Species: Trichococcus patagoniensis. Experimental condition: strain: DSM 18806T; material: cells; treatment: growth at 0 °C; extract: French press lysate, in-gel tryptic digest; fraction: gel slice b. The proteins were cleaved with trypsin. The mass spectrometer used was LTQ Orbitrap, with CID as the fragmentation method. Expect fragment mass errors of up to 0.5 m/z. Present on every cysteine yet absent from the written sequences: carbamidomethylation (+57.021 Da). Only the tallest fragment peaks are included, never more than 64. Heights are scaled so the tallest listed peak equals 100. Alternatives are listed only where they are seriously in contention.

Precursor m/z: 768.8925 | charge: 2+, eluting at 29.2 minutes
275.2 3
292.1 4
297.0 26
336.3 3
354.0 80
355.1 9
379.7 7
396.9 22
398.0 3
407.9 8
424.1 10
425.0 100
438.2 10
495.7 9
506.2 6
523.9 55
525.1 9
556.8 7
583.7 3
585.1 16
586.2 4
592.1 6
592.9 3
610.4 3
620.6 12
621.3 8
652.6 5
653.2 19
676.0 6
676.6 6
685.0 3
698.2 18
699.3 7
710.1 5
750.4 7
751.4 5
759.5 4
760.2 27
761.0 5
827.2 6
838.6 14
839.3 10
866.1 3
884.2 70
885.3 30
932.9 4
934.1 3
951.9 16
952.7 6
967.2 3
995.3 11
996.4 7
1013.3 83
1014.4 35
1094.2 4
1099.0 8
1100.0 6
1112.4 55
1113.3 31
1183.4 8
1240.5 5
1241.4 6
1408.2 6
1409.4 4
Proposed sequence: no confident match